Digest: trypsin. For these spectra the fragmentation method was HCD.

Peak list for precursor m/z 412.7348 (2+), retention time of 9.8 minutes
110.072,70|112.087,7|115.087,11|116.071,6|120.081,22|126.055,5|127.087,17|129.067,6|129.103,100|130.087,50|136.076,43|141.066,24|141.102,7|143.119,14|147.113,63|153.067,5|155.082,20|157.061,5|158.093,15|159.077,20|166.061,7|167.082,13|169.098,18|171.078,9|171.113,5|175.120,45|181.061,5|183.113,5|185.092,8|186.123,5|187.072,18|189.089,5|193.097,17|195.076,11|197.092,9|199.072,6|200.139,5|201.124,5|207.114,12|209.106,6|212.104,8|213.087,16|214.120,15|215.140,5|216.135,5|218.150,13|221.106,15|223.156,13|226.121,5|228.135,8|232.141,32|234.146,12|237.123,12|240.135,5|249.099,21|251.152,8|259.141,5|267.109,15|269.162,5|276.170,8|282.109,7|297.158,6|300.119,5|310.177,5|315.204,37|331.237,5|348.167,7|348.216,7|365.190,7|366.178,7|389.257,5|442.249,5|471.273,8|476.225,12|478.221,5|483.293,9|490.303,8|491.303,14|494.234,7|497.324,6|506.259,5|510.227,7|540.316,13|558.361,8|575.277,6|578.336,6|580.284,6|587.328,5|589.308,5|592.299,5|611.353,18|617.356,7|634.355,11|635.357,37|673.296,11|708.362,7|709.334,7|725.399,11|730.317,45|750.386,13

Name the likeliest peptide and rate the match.
VNAGPAPAK (firm, 98%)

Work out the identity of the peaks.
129.103 is y1-H2O | 130.087 is y1-NH3 | 147.113 is y1 | 186.123 is a2 | 197.092 is b2-NH3 | 200.139 is y2-H2O | 201.124 is y2-NH3 | 214.120 is b2 | 218.150 is y2 | 315.204 is y3 | 483.293 is y5 | 540.316 is y6 | 589.308 is b7-H2O | 611.353 is y7 | 708.362 is y8-NH3 | 725.399 is y8

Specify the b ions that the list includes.
b2.

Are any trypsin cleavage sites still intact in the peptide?
None present.

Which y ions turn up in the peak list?
y1, y2, y3, y5, y6, y7 and y8.

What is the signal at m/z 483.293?
The ion y5 accounts for m/z 483.293: the last 5 residues (PAPAK), charge 1+.